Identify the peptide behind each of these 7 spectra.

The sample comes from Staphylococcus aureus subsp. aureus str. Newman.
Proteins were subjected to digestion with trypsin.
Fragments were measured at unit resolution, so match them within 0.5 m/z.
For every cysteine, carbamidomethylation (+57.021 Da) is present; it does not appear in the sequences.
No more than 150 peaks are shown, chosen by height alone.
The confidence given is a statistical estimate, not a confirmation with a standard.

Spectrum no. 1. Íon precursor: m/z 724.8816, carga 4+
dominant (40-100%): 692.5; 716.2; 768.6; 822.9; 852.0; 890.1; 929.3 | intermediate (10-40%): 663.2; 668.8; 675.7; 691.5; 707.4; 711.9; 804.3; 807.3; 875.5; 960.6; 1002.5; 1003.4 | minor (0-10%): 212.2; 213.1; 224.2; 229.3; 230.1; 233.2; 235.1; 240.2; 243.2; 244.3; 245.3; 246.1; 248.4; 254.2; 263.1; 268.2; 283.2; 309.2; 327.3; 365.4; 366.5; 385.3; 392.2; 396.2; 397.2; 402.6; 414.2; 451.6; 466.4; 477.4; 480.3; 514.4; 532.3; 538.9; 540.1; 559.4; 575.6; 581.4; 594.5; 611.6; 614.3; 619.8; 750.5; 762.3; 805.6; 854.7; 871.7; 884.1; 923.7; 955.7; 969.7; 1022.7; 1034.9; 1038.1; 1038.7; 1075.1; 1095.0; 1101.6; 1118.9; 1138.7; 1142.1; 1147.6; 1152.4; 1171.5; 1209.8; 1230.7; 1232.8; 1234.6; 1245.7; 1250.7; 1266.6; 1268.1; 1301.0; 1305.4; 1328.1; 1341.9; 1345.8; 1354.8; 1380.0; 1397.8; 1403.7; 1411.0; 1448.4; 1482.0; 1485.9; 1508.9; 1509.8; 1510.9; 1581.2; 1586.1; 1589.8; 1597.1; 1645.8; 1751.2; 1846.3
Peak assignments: 254.2: y2; 707.4: y6; 854.7: y7; 969.7: y8; 750.5: y12^2+; 807.3: y13^2+; 871.7: y14^2+; 581.4: y14^3+; 929.3: y15^2+; 619.8: y15^3+; 1002.5: y16^2+; 668.8: y16^3+; 1038.1: y17^2+; 692.5: y17^3+; 1095.0: y18^2+; 852.0: y21^3+; 890.1: y22^3+; 923.7: y23^3+; 884.1: y22-H2O^3+; 414.2: b4-NH3; 804.3: b7-H2O; 875.5: b8-H2O; 1266.6: b11-H2O; 955.7: b16-H2O^2+; 768.6: y19^3+ or b19^3+; 822.9: y20^3+ or b14-H2O^2+
ID: QTNSYDLAFDELEK[Label:13C(6)15N(2)]EK[Label:13C(6)15N(2)]DFLQVIVK[Label:13C(6)15N(2)], confident
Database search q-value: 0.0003 | Species: Staphylococcus aureus

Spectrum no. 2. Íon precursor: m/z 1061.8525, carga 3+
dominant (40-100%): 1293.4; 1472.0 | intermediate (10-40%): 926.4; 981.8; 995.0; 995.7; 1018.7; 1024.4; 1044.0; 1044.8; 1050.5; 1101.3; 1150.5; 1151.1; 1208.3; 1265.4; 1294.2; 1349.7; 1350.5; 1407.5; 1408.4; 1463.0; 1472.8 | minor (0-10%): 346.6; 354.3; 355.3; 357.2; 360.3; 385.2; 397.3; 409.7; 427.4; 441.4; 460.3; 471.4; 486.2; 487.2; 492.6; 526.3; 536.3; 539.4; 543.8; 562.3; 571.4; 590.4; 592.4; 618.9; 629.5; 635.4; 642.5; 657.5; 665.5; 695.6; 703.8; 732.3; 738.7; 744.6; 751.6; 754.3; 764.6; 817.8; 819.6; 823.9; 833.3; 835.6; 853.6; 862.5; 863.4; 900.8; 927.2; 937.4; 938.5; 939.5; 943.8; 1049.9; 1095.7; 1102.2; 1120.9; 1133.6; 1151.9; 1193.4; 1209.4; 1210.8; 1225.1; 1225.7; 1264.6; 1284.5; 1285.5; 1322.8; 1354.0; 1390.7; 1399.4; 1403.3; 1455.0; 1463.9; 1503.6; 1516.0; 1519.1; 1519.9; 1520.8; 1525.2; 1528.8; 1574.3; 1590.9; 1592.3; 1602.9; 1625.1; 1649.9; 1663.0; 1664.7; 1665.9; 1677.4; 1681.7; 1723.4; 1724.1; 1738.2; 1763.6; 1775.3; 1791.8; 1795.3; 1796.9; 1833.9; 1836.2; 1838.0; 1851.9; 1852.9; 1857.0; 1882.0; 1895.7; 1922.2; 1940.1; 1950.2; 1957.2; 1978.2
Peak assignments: 1851.9: y15; 926.4: y15^2+; 995.0: y16^2+; 1044.8: y17^2+; 1101.3: y18^2+; 1150.5: y19^2+; 1208.3: y20^2+; 1264.6: y21^2+; 1293.4: y22^2+; 862.5: y22^3+; 1349.7: y23^2+; 1407.5: y24^2+; 938.5: y24^3+; 1472.0: y25^2+; 981.8: y25^3+; 1024.4: y26^3+; 486.2: b4; 1095.7: b19^2+; 1210.8: b21^2+; 471.4: y4-NH3; 571.4: a5; 1463.0: y25-H2O^2+ or y25-NH3^2+; 1852.9: y15 iso1
ID: IQEDIGLDVLVHGEFER[Label:13C(6)15N(4)]NDMVEFFGEK[Label:13C(6)15N(2)], confident
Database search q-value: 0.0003 | Species: Staphylococcus aureus

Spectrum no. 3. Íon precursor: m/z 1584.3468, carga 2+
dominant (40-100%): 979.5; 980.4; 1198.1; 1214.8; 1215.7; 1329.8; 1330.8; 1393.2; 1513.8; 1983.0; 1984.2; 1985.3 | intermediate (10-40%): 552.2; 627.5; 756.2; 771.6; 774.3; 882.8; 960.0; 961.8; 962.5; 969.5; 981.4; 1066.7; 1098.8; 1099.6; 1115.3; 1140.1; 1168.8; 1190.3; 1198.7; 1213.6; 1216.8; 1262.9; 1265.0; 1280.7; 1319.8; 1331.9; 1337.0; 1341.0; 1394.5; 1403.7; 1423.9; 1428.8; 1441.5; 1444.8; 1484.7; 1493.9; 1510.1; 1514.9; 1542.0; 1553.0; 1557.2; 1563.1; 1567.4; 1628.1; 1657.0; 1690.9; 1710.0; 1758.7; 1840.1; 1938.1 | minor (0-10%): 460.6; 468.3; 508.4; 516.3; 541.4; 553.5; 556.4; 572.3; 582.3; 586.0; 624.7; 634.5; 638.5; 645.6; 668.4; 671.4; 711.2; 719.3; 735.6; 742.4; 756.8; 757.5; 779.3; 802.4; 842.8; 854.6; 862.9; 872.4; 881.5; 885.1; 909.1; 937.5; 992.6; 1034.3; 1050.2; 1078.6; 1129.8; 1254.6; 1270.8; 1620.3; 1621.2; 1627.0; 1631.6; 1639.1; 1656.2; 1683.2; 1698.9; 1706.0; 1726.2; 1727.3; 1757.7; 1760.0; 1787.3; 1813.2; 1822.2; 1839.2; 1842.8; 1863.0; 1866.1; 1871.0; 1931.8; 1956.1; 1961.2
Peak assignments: 556.4: y4; 719.3: y5; 979.5: y7; 1214.8: y9; 1329.8: y10; 1513.8: y12; 1983.0: y16; 1198.1: y20^2+; 645.6: b6; 774.3: b7; 1542.0: b14; 1839.2: b17; 962.5: y7-NH3; 627.5: b6-H2O; 1168.8: b11-NH3; 1254.6: a12; 980.4: y7 iso1; 1215.7: y9 iso1; 1330.8: y10 iso1; 1514.9: y12 iso1
ID: TVALFIEPISNPQMIAIDVK[Label:13C(6)15N(2)]PYYQLCK[Label:13C(6)15N(2)], fairly confident
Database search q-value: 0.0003 | Species: Staphylococcus aureus

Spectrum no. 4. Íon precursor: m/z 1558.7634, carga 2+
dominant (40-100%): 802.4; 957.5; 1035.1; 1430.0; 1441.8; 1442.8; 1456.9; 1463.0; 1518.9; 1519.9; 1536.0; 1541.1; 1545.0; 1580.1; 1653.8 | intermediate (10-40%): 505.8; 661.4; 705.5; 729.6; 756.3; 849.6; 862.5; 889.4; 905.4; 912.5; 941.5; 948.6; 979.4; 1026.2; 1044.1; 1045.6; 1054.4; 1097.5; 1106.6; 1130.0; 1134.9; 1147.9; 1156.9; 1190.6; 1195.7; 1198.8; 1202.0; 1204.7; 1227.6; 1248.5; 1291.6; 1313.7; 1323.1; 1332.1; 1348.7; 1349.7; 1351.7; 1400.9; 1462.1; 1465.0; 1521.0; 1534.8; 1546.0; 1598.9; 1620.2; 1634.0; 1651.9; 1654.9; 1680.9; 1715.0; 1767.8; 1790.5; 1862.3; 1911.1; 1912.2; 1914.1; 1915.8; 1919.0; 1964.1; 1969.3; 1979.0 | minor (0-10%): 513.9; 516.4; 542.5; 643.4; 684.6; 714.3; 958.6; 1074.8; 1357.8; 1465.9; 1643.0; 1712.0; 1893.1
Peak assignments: 1204.7: y12; 1351.7: y13; 1580.1: y15; 1680.9: y16; 905.4: y17^2+; 1911.1: y18; 1651.9: b15; 1198.8: b22^2+; 1441.8: b27^2+; 1912.2: y18 iso1
ID: AGVIETTFKEETETDLFGEQAVLCGGVSK at M+1, fairly confident
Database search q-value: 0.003 | Species: Staphylococcus aureus

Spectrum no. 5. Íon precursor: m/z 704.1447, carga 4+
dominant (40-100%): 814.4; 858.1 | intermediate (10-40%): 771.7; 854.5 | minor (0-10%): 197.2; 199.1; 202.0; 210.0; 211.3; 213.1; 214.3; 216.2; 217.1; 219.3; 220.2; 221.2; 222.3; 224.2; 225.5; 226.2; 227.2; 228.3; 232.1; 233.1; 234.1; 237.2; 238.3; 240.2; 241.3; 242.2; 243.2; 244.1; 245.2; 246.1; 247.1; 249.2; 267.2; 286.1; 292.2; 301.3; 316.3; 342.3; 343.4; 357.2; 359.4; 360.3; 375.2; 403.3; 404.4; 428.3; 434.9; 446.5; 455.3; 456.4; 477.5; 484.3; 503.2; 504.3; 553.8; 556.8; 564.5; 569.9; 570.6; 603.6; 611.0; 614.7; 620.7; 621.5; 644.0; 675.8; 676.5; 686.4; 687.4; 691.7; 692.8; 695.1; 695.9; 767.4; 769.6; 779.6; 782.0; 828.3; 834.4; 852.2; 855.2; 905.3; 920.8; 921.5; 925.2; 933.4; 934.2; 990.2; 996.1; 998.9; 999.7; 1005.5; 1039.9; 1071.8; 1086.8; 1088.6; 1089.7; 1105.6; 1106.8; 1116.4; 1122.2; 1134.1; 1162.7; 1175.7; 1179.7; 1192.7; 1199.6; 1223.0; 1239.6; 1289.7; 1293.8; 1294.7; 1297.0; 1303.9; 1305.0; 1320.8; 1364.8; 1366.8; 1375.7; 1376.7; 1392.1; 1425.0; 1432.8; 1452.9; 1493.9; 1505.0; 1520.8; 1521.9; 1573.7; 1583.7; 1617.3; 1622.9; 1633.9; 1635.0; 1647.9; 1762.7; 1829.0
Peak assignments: 854.5: y15^2+; 569.9: y15^3+; 905.3: y16^2+; 828.3: y22^3+; 676.5: b6; 553.8: b10^2+; 834.4: b15-H2O^2+
ID: MSIQDTESITPQQLINIR[Label:13C(6)15N(4)]PVIASIK[Label:13C(6)15N(2)], fairly confident
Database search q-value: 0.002 | Species: Staphylococcus aureus

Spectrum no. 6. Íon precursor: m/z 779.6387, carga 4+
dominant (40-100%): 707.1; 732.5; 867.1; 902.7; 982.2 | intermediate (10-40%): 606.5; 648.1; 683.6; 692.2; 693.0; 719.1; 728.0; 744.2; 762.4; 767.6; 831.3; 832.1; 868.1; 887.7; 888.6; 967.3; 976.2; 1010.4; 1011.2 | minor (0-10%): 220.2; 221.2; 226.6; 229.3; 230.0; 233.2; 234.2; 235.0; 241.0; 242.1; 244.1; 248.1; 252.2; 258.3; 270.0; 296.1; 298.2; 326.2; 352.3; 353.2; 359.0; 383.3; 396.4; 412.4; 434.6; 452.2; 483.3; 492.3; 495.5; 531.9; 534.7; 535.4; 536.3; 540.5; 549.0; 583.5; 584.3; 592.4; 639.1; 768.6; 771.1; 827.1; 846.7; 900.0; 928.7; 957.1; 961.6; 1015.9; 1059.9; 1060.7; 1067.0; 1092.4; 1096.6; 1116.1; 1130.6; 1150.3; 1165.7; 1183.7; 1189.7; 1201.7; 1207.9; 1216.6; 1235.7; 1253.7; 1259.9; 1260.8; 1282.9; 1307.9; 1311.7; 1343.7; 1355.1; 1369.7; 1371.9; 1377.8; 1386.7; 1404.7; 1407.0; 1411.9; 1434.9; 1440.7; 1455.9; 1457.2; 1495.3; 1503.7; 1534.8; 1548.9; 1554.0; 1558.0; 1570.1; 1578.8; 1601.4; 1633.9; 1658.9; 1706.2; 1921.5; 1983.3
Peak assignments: 1130.6: y9; 732.5: y12^2+; 831.3: y14^2+; 867.1: y15^2+; 902.7: y16^2+; 1010.4: y18^2+; 1067.0: y19^2+; 744.2: y20^3+; 982.2: y26^3+; 1015.9: y27^3+; 492.3: b9^2+; 1096.6: b10; 592.4: b11^2+; 692.2: b13^2+; 728.0: b14^2+; 827.1: b16^2+; 928.7: b18^2+; 648.1: b12-H2O^2+; 683.6: b13-H2O^2+; 719.1: b14-H2O^2+; 967.3: y17^2+ or y8; 976.2: y26-H2O^3+ or y26-NH3^3+
ID: ATFDIHNSPLSEAAVVGFEYGYNVENK[Label:13C(6)15N(2)]K[Label:13C(6)15N(2)], confident
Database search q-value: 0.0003 | Species: Staphylococcus aureus

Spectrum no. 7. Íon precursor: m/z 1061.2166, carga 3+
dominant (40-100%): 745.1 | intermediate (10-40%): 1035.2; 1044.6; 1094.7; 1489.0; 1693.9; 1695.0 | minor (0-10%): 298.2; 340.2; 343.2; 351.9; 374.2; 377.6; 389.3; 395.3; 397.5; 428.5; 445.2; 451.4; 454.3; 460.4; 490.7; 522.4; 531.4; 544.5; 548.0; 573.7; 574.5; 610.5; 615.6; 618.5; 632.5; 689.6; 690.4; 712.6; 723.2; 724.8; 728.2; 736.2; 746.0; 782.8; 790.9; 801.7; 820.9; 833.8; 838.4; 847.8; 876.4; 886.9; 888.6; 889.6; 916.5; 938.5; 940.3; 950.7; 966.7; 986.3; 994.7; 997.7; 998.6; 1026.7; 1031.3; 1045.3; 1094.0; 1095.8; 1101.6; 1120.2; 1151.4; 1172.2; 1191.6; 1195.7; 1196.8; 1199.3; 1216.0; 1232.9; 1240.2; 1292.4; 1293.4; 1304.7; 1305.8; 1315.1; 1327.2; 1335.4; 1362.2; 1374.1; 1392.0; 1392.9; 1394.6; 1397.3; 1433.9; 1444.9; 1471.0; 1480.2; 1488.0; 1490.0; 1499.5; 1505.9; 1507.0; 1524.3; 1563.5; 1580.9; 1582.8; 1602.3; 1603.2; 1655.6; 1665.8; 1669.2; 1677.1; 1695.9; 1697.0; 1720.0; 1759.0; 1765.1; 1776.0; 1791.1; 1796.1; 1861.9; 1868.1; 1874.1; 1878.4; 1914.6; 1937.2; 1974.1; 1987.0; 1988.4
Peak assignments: 997.7: y9; 1094.7: y10; 548.0: y10^2+; 1195.7: y11; 1392.0: y13; 1489.0: y14; 745.1: y14^2+; 728.2: b6; 1191.6: b10; 1580.9: b13; 790.9: b13^2+; 1693.9: b14; 847.8: b14^2+; 736.2: y14-H2O^2+; 1044.6: b18^2+ or y19-H2O^2+; 1095.8: y10 iso1; 1196.8: y11 iso1; 1392.9: y13 iso1; 1490.0: y14 iso1; 1695.0: b14 iso1
ID: AEDYK[Label:13C(6)15N(2)]ISFNDIEFLPPVTPPNNVIAFGR[Label:13C(6)15N(4)], fairly confident
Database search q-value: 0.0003 | Species: Staphylococcus aureus